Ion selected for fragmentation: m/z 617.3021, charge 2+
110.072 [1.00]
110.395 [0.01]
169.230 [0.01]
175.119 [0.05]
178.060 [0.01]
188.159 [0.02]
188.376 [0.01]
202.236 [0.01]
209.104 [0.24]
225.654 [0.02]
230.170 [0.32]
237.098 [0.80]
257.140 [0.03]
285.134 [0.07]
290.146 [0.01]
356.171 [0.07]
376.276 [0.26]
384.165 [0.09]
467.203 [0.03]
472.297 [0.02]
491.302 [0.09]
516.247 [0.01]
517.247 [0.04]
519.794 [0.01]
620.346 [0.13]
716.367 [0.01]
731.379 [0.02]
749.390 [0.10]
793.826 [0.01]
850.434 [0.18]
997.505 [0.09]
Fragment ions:
| m/z | ion |
|---|---|
| 110.072 | imm. H |
| 209.104 | a2 |
| 230.170 | cleaved tag |
| 237.098 | b2 |
| 257.140 | internal-HF-CO |
| 285.134 | internal-HF |
| 356.171 | a3 |
| 376.276 | y1 |
| 384.165 | b3 |
| 467.203 | b4-H2O |
| 491.302 | y2 |
| 620.346 | y3 |
| 731.379 | y4-H2O |
| 749.390 | y4 |
| 850.434 | y5 |
| 997.505 | y6 |
Suggested sequence: [Acetyl]-GHFTEEDK[TMT6plex] - 99%
Chemical formula: C51[13C]4H81N12[15N]O19; Calculated monoisotopic mass: 1232.5876 Da; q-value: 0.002

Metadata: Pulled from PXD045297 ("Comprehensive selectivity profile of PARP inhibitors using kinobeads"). The sample material stems from Homo sapiens. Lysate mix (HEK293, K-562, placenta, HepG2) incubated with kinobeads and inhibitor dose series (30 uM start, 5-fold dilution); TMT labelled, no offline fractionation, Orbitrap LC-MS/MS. The sample: material: lysate mix of HEK293, K-562, HepG2 cells and placenta; method: kinobeads pull-down, TMT labelled. The peptides result from digestion with trypsin.